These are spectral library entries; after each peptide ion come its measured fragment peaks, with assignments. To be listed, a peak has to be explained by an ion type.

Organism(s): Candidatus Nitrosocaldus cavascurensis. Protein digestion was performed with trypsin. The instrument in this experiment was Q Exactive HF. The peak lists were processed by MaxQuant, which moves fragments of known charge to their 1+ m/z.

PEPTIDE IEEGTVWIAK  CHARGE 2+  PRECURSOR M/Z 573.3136
1032.535, 17 "y9"
1014.527, 5 "y9-H2O"
903.492, 32 "y8"
885.482, 6 "y8-H2O"
774.451, 15 "y7"
616.380, 5 "y5"
517.313, 18 "y4"
444.222, 3 "internal GTVW"
331.233, 8 "y3"
259.092, 3 "internal EE"
243.134, 28 "b2"
218.150, 9 "y2"
215.139, 47 "a2"
185.128, 4 "internal IA"
159.091, 3 "immonium W"
147.113, 7 "y1"
130.086, 4 "y1-NH3"
129.102, 8 "y1-H2O"
102.055, 6 "immonium E"
86.097, 100 "immonium L/I"
84.081, 4 "immonium K-NH3"
ID confidence: 99%